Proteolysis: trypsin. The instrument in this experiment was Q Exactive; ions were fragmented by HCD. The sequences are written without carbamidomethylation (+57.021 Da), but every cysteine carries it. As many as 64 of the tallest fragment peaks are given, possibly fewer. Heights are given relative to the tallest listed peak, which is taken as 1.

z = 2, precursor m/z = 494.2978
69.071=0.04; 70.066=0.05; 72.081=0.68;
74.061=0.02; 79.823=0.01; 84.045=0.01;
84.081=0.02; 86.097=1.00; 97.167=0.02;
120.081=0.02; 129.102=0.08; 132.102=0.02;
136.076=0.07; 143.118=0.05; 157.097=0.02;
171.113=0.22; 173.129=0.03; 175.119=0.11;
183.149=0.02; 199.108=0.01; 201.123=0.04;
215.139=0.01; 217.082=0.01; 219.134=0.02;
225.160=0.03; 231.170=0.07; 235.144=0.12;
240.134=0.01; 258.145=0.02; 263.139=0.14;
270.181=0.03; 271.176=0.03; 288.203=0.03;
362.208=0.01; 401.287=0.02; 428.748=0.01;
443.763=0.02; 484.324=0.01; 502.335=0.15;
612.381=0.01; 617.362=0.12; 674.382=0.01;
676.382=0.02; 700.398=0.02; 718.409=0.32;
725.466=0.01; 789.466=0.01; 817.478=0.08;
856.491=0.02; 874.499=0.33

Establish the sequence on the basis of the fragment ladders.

Charge 2+ and m/z 494.2978 put the neutral mass of the precursor at 986.581 Da.

y-ion series, C-terminus onward, starting at 19.018 (water plus a proton):
y1 175.119: +156.101 = R
y2 288.203: +113.084 = L/I
y3 401.287: +113.084 = L/I
y4 502.335: +101.048 = T
y5 617.362: +115.027 = D
y6 718.409: +101.047 = T
y7 817.478: +99.069 = V
y8 874.499: +57.021 = G
Gap from the last y ion to MH+: 113.09 = L/I

b ions, from the N-terminus, starting at a proton (1.007):
b2 171.113: +170.106 = maybe A + V, or G + L/I; order not shown
b3 270.181: +99.068 = V

Result: IGVTDTLLR, 986.576 Da (calculated). Telling L from I takes more than these masses.

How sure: 99%
Annotation:
  72.081 Imm-V
  74.061 Imm-T
  86.097 Imm-L/I
  129.102 internal GV-CO
  143.118 a_2
  157.097 internal GV
  171.113 b_2
  173.129 internal VT-CO
  175.119 y_1
  201.123 internal VT
  215.139 internal TL
  217.082 internal TD
  240.134 internal GVT-H2O
  258.145 internal GVT
  270.181 b_3
  271.176 y_2-NH3
  288.203 y_2
  401.287 y_3
  428.748 y_8-H2O++
  484.324 y_4-H2O
  502.335 y_4
  617.362 y_5
  718.409 y_6
  817.478 y_7
  856.491 y_8-H2O
  874.499 y_8